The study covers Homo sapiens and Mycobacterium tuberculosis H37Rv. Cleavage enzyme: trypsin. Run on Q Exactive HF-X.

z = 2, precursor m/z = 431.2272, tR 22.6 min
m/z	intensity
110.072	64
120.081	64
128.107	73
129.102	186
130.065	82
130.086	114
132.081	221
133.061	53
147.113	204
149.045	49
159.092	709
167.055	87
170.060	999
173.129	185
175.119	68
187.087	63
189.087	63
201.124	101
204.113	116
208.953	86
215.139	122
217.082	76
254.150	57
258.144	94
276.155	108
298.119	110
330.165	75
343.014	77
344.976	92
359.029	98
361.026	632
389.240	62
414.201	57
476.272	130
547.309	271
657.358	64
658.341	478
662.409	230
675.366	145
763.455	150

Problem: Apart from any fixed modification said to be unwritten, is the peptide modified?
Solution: None.

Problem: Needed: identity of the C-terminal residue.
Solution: The residue is lysine (K).

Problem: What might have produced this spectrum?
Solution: WQASLEK, confident, 99%

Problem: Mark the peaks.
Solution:
159.092 imm(W)
658.341 y6-NH3
547.309 y5
147.113 y1
129.102 y1-H2O
675.366 y6
476.272 y4
130.086 y1-NH3
298.119 b2-NH3
276.155 y2
258.144 y2-H2O
330.165 int(SLE)
657.358 y6-H2O
389.240 y3

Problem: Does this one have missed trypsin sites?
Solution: No missed cleavages.

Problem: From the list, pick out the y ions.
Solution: y1, y2, y3, y4, y5 and y6.